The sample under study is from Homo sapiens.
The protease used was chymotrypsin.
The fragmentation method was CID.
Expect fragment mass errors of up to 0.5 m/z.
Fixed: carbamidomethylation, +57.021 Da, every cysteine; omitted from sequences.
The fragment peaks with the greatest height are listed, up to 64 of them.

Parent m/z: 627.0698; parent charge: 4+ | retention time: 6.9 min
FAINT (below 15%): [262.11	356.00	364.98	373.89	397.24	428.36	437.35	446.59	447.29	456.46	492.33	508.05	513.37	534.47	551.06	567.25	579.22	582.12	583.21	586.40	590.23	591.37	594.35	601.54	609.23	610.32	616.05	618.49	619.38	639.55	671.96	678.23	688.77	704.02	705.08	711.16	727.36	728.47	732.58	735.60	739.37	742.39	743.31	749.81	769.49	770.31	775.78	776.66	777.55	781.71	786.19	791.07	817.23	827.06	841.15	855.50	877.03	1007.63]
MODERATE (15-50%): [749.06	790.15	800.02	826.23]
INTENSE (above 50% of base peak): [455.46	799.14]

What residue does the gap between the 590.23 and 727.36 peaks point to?
Gap 137.13: histidine (H), residue mass 137.06.

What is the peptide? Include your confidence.
  TCNVDHKPSNTKVDKRVESKY (0.99)

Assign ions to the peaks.
397.24 (y3); 781.71 (y6); 455.46 (y7 2+); 777.55 (y13 2+); 826.23 (y14 2+); 749.06 (y19 3+); 262.11 (b2); 590.23 (b5); 727.36 (b6); 855.50 (b7); 799.14 (b14 2+); 775.78 (b20 3+); 790.15 (b14-H2O 2+)